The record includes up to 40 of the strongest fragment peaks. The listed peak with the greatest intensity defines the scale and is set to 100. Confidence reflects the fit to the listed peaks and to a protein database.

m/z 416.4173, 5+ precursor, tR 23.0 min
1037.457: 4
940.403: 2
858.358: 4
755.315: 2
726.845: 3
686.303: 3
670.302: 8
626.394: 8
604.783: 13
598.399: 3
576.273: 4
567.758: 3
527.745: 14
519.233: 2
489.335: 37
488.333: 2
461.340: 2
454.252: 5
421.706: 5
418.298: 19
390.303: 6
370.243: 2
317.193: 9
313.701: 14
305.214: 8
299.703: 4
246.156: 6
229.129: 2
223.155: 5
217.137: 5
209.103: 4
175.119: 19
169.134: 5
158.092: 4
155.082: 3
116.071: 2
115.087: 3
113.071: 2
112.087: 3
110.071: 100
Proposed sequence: [TMTpro]-IAHIMGPPDRCEHAAR 99%
Calculated monoisotopic mass: 2077.0634 Da
Mass error: -6.4 ppm
Bonds covered: 13 of 15
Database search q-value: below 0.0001
Protein match: Far upstream element-binding protein 2 (KHSRP, Q92945)
Location: 369-384
Protein's organism: Homo sapiens
Labelled peaks: 110.071: immonium H, 489.335: b2, 418.298: b1, 175.119: y1, 527.745: y9++, 313.701: b3++, 604.783: y11++, 317.193: y3, 670.302: y12++, 626.394: b3, 305.214: cleaved tag, 246.156: y2, 390.303: a1, 421.706: y7++, 454.252: y4, 158.092: y1-NH3, 1037.457: y9-NH3, 209.103: int. AH, 576.273: y10++, 598.399: a3, 686.303: y6, 112.087: immonium R-NH3, 726.845: y13++, 155.082: int. GP, 567.758: y10-NH3++, 370.243: b4++, 229.129: y2-NH3, 940.403: y8-NH3, 461.340: a2, 519.233: y9-NH3++

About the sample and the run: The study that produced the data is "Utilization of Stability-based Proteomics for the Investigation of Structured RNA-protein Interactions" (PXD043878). Taxonomy: Homo sapiens. Conditions of this sample: strain: LNCaP; material: nuclear lysate. The protein sample was treated with trypsin for digestion. Measured on Orbitrap Exploris 480 (HCD).